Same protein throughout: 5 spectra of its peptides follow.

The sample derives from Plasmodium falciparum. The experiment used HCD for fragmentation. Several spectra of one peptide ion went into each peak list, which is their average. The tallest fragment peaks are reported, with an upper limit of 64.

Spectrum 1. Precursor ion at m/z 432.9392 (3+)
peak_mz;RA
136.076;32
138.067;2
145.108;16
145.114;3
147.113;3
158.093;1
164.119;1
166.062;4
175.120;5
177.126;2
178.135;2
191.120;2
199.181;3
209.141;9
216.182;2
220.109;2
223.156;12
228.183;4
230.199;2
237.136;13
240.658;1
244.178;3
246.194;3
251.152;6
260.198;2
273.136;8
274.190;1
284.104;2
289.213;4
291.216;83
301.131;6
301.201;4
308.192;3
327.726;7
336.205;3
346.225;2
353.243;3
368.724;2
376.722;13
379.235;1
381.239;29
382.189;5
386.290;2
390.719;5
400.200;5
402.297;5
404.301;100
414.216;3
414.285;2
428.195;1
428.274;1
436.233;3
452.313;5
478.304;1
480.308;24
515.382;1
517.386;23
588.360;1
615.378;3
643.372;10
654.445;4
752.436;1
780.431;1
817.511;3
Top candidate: (itraq4)-VHVYHILK(itraq4)
Confidence: 99%
Lower-ranked matches: none found
Interpreted peaks: 291.216 y1+, 404.301 y2+, 517.386 y3+, 654.445 y4+, 327.726 y4++, 817.511 y5+, 244.178 b1+, 381.239 b2+, 191.120 b2++, 480.308 b3+, 240.658 b3++, 643.372 b4+, 780.431 b5+, 390.719 b5++, 274.190 y1-NH3+, 386.290 y2-H2O+, 216.182 a1+, 353.243 a2+, 452.313 a3+, 615.378 a4+, 752.436 a5+, 209.141 internal HV-CO, 223.156 internal HI-CO, 237.136 internal HV, 251.152 internal HI, 273.136 internal YH-CO, 301.131 internal YH, 400.200 internal HVY, 414.216 internal YHI, 136.076 immonium Y, 145.108 tag ion

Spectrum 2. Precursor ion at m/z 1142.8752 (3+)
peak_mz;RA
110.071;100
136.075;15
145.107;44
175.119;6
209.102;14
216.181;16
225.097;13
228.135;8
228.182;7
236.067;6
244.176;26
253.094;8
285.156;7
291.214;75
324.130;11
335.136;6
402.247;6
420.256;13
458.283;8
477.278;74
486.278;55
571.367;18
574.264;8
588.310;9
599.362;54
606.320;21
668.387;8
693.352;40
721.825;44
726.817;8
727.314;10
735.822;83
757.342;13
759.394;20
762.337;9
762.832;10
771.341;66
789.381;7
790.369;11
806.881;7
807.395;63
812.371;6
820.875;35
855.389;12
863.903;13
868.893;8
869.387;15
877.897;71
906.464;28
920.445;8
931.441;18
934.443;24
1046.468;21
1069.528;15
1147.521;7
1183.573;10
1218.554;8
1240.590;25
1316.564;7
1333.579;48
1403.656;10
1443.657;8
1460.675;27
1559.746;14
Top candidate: (itraq4)-VQNLC(cam)GDDTADHAVNIVGYGNYVNSEGEK(itraq4)
Confidence: 99%
Lower-ranked matches: none found
Interpreted peaks: 291.214 y1+, 420.256 y2+, 477.278 y3+, 606.320 y4+, 693.352 y5+, 807.395 y6+, 906.464 y7+, 1069.528 y8+, 1183.573 y9+, 1240.590 y10+, 1403.656 y11+, 1460.675 y12+, 1559.746 y13+, 244.176 b1+, 486.278 b3+, 599.362 b4+, 759.394 b5+, 931.441 b7+, 1046.468 b8+, 1147.521 b9+, 1218.554 b10+, 1333.579 b11+, 735.822 b12++, 771.341 b13++, 820.875 b14++, 877.897 b15++, 934.443 b16++, 402.247 y2-H2O+, 588.310 y4-H2O+, 789.381 y6-H2O+, 790.369 y6-NH3+, 1443.657 y12-NH3+, 1316.564 b11-NH3+, 726.817 b12-H2O++, 727.314 b12-NH3++, 762.337 b13-H2O++, 762.832 b13-NH3++, 868.893 b15-H2O++, 869.387 b15-NH3++, 216.181 a1+, 458.283 a3+, 571.367 a4+, 209.102 internal HA, 225.097 internal DH-CO, 228.135 internal NL, 253.094 internal DH, 285.156 internal AVN, 324.130 internal ADH, 335.136 internal YGN, 110.071 immonium H, 136.075 immonium Y, 145.107 tag ion

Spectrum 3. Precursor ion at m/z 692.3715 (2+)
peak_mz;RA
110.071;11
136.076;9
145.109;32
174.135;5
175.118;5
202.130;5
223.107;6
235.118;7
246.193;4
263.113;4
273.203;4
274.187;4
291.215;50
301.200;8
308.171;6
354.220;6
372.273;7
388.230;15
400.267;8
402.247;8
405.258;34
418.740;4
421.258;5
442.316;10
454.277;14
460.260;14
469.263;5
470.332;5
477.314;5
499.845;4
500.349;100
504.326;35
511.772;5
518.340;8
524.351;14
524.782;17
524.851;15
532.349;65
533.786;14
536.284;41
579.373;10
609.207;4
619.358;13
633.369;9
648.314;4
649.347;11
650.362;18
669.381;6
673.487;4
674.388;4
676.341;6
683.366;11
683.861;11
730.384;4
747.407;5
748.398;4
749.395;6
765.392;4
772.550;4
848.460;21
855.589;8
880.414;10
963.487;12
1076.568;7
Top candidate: (itraq4)-YIDTQDVNK(itraq4)
Confidence: 99%
Lower-ranked matches: none found
Interpreted peaks: 291.215 y1+, 405.258 y2+, 504.326 y3+, 619.358 y4+, 747.407 y5+, 848.460 y6+, 963.487 y7+, 1076.568 y8+, 308.171 b1+, 421.258 b2+, 536.284 b3+, 765.392 b5+, 880.414 b6+, 273.203 y1-H2O+, 274.187 y1-NH3+, 388.230 y2-NH3+, 730.384 y5-NH3+, 683.366 precursor-H2O++, 683.861 precursor-NH3++, 136.076 immonium Y, 145.109 tag ion, 748.398 y5+ isotope

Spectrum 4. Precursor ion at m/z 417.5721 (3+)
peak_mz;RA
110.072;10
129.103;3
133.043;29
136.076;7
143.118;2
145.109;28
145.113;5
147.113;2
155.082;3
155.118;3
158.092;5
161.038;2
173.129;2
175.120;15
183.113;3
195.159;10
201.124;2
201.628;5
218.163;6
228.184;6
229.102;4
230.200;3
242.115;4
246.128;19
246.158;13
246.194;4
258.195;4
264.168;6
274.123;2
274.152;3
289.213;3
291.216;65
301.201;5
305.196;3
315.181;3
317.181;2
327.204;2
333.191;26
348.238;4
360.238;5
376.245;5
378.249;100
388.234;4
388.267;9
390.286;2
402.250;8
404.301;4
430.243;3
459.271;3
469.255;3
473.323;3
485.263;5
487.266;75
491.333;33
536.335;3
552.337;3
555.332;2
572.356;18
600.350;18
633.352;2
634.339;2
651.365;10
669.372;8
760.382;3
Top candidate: (itraq4)-TSPGLC(cam)LSK(itraq4)
Confidence: 99%
Lower-ranked matches: none found
Interpreted peaks: 291.216 y1+, 378.249 y2+, 491.333 y3+, 651.365 y4+, 246.158 b1+, 333.191 b2+, 430.243 b3+, 487.266 b4+, 600.350 b5+, 760.382 b6+, 360.238 y2-H2O+, 473.323 y3-H2O+, 633.352 y4-H2O+, 634.339 y4-NH3+, 317.181 y4-H2O++, 315.181 b2-H2O+, 469.255 b4-H2O+, 218.163 a1+, 305.196 a2+, 402.250 a3+, 459.271 a4+, 572.356 a5+, 155.082 internal PG, 173.129 internal LS-CO, 183.113 internal LS-H2O, 201.124 internal LS, 242.115 internal SPG, 246.128 internal LC(cam)-CO, 274.123 internal LC(cam), 133.043 immonium C(cam), 145.109 tag ion

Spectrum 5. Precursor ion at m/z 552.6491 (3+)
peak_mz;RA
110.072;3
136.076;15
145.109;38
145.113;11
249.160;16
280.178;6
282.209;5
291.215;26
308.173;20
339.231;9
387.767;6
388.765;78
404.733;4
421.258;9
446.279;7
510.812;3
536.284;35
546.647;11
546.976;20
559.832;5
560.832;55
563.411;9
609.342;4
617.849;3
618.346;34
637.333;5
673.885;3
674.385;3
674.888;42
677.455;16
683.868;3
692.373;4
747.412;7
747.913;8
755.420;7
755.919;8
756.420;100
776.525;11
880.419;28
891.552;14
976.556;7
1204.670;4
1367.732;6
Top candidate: (itraq4)-YIDTQDVNK(itraq4)K(itraq4)
Confidence: 99%
Lower-ranked matches: none found
Interpreted peaks: 291.215 y1+, 563.411 y2+, 282.209 y2++, 677.455 y3+, 339.231 y3++, 776.525 y4+, 388.765 y4++, 891.552 y5+, 446.279 y5++, 560.832 y7++, 618.346 y8++, 674.888 y9++, 308.173 b1+, 421.258 b2+, 536.284 b3+, 637.333 b4+, 880.419 b6+, 609.342 y8-H2O++, 280.178 a1+, 546.647 precursor-H2O+++, 546.976 precursor-NH3+++, 136.076 immonium Y, 145.109 tag ion

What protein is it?
Serine-repeat antigen protein 5 (SERA5, Q9TY95).

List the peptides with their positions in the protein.
VQNLCGDDTADHAVNIVGYGNYVNSEGEK (751-779), VHVYHILK (915-922), YIDTQDVNK (936-944), YIDTQDVNKK (936-945), TSPGLCLSK (977-985).

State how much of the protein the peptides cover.
6% of the protein: 56 of 997 residues.